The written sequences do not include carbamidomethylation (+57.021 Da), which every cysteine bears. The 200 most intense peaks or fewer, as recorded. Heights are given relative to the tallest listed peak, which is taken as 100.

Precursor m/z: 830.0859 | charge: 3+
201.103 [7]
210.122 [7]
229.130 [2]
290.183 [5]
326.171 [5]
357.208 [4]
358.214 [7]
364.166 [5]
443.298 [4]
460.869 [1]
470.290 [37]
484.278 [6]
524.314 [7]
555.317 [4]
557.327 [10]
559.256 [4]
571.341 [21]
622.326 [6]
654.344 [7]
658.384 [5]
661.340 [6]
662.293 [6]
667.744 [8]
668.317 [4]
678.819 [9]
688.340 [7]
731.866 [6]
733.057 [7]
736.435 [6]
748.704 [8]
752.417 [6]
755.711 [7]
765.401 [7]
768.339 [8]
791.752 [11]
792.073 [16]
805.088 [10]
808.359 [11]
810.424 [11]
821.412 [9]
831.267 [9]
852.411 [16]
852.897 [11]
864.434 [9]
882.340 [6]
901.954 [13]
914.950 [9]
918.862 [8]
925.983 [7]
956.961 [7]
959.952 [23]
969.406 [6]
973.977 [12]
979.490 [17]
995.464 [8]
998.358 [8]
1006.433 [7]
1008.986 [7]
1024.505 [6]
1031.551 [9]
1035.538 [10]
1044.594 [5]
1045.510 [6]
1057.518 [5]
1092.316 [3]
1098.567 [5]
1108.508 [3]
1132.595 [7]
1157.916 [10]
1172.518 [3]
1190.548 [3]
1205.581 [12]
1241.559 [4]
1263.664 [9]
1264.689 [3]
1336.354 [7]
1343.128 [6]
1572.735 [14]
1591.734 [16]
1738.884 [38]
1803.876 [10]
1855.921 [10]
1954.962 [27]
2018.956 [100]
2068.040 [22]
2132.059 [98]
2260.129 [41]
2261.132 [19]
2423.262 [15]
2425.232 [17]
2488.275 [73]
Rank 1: DLKITDVIM[+15.9949]AFQAMCRGYLAR [0.80]; DLKITDVIMAFQAM[+15.9949]CRGYLAR [0.05]
From protein: Myosin-11 (Myh11, O08638)
Location: 783-803
Identified fragments, taking the likeliest candidate:
229.130 y2-NH3
357.208 b3
470.290 b4
571.341 b5
852.411 y14^2
901.954 y15^2
1057.518 y18-H2O^2
1098.567 b10-H2O
1263.664 b11
1738.884 y15-CH4SO
1954.962 y17-CH4SO
2018.956 y17
2068.040 y18-CH4SO
2132.059 y18
2260.129 y19
2261.132 y19+i

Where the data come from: The sample was taken from Mus musculus. The sample: material: sperm from caudal epididymis; time: 8 weeks old; multiplexed genotypes: Tmem232 knockout and wild type. The peptides result from digestion with trypsin. Tandem mass spectra were obtained on timsTOF Pro. Note that fragments of known charge are reported as if singly charged.